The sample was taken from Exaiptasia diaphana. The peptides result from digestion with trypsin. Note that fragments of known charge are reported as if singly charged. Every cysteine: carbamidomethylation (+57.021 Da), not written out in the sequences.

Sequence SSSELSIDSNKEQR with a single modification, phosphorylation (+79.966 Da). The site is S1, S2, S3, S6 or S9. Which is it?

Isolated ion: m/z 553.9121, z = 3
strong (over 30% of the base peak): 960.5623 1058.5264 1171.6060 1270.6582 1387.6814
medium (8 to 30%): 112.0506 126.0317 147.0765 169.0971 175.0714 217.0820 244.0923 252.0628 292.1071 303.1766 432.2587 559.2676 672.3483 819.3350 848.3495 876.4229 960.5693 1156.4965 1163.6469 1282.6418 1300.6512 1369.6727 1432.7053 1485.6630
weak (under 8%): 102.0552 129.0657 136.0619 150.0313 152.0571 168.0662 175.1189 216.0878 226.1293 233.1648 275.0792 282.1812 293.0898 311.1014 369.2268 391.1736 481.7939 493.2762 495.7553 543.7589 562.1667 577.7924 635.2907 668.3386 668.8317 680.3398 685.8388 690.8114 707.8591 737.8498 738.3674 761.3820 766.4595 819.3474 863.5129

The ion evidence from y10++ at 635.2907 and y9 at 1156.4965 matches a modified S6 and not a modification on S3. ion(s): y6 at 761.3820 and y7 at 876.4229 | fits: S6 | does not fit: S9. The ion evidence from b2 at 175.0714, y9 at 1156.4965 and y12 at 1485.6630 matches a modified S6 and not a modification on S2. It sits on S6: SSSELS[Phospho]IDSNKEQR.

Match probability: 0.95
Also possible: SSSELSIDS[Phospho]NKEQR (0.05)
Fragment annotation (first sequence):
175.1189	y1
303.1766	y2
761.3820	y6
876.4229	y7
1156.4965	y9
635.2907	y10++
1485.6630	y12
175.0714	b2
1058.5264	y9-H3PO4
1171.6060	y10-H3PO4
1300.6512	y11-H3PO4
690.8114	y11-H2O++
1387.6814	y12-H3PO4
737.8498	y13-H3PO4++
244.0923	b3-H2O
147.0765	a2
217.0820	int. SE
102.0552	immonium E